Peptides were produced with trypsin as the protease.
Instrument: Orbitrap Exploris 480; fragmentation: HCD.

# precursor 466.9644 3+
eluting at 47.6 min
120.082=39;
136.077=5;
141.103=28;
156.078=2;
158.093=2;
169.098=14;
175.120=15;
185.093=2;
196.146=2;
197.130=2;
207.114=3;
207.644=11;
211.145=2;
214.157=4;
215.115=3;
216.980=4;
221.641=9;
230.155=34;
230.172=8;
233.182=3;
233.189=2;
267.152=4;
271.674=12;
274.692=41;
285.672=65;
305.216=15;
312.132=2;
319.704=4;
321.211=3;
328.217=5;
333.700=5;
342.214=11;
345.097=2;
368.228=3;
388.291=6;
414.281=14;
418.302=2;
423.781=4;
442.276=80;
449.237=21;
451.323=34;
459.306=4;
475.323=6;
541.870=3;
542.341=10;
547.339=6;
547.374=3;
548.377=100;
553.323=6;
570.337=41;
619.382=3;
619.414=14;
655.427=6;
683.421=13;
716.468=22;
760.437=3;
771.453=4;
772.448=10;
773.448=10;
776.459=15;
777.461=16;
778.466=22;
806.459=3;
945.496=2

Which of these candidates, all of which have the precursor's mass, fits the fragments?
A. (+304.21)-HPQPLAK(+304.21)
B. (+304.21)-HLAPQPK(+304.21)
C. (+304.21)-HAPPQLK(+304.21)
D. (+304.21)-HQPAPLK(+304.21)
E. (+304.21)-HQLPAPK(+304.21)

(+304.21)-HQLPAPK(+304.21), listed as E. Totals of matched b and y ions: 3 for A, 5 for B, 3 for C, 5 for D and 11 for E.

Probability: 0.99
Matched peaks: 451.323 -> y1, 548.377 -> y2, 274.692 -> y2^2, 619.414 -> y3, 716.468 -> y4, 442.276 -> b1, 221.641 -> b1^2, 570.337 -> b2, 285.672 -> b2^2, 683.421 -> b3, 342.214 -> b3^2, 333.700 -> b3-NH3^2, 414.281 -> a1, 542.341 -> a2, 655.427 -> a3, 141.103 -> int PA-CO, 169.098 -> int PA, 211.145 -> int LP, 305.216 -> intact tag